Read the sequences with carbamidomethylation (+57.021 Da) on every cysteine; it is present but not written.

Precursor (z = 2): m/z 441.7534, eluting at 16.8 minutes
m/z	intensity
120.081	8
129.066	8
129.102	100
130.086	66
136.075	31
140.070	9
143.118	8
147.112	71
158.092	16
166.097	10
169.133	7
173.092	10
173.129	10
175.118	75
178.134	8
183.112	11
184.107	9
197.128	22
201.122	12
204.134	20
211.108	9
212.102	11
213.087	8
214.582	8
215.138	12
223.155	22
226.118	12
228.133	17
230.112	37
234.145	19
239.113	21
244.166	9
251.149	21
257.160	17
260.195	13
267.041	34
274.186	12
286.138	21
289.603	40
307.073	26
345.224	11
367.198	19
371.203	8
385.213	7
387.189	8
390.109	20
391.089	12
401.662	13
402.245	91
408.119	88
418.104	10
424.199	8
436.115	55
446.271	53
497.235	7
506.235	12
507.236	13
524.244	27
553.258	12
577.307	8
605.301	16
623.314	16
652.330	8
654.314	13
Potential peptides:
  HTVGEVIK (very strong)
PTMs: none
Chemical formula: C39H67N11O12
Theoretical neutral mass: 881.4971 Da
Error: -5.5 ppm
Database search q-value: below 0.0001
Source protein: Serine/threonine-protein kinase Nek1 (Nek1, P51954)
Residues: 737-744
Taxon: Mus musculus
Neutral mass: 881.492 Da
Order taken from the database: H1-T2, V3-E5
Labelled peaks: 129.102 (y1-H2O) | 130.086 (y1-NH3) | 147.112 (y1) | 239.113 (b2) | 260.195 (y2) | 506.235 (b5-H2O) | 524.244 (b5) | 605.301 (b6-H2O) | 623.314 (b6)

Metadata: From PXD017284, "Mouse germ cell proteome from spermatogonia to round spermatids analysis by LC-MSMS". The sample is from Mus musculus. Sample details: material: male germ cells; fraction: fraction 1. Digest: trypsin. The instrument was Q Exactive HF, and the fragmentation method was HCD.